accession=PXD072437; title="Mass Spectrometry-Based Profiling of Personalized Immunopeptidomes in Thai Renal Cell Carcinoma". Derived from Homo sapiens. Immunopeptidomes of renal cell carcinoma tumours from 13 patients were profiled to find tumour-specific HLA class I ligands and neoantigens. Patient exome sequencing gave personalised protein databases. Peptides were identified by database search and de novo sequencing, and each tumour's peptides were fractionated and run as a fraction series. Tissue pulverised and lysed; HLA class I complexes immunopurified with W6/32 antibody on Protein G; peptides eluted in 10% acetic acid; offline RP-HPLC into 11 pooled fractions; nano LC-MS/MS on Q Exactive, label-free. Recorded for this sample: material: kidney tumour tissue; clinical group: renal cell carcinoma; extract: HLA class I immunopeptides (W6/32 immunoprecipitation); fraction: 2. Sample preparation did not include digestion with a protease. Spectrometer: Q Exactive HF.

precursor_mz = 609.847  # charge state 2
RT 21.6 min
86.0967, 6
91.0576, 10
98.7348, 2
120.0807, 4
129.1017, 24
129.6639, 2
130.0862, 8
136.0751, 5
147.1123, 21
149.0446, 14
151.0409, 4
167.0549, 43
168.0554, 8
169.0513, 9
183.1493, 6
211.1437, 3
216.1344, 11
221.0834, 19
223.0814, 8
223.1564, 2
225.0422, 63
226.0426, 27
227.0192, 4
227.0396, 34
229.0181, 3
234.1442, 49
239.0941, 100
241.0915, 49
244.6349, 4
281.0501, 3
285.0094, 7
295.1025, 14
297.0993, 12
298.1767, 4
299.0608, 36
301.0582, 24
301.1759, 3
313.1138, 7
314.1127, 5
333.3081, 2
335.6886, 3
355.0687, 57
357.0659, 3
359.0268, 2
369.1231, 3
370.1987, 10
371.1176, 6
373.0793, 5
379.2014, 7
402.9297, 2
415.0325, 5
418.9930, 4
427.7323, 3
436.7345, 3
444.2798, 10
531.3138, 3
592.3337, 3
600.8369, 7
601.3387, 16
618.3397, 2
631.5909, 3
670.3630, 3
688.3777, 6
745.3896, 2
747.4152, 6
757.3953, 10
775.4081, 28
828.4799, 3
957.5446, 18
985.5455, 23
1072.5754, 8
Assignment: RSFPLSSPISK 99%
Modifications: none
Molecular formula: C55H91N15O16
Protein match: Midasin (MDN1, Q9NU22)
Position in protein: 3762-3772
Taxon: Homo sapiens
Neutral mass: 1217.679 Da
Ions assigned:
imm L/I: 86.0967
imm F: 120.0807
y1-H2O: 129.1017
y1-NH3: 130.0862
y1: 147.1123
y2-H2O: 216.1344
y2: 234.1442
int(PLS): 298.1767
b5(2+): 301.1759
b6-H2O(2+): 335.6886
b7-H2O(2+): 379.2014
b8-H2O(2+): 427.7323
b8(2+): 436.7345
y4: 444.2798
y5: 531.3138
p-H2O(2+): 600.8369
b5: 601.3387
y6: 618.3397
b6-H2O: 670.3630
b6: 688.3777
a7: 747.4152
b7-H2O: 757.3953
b7: 775.4081
y8: 828.4799
y9-H2O: 957.5446
b9: 985.5455
b10: 1072.5754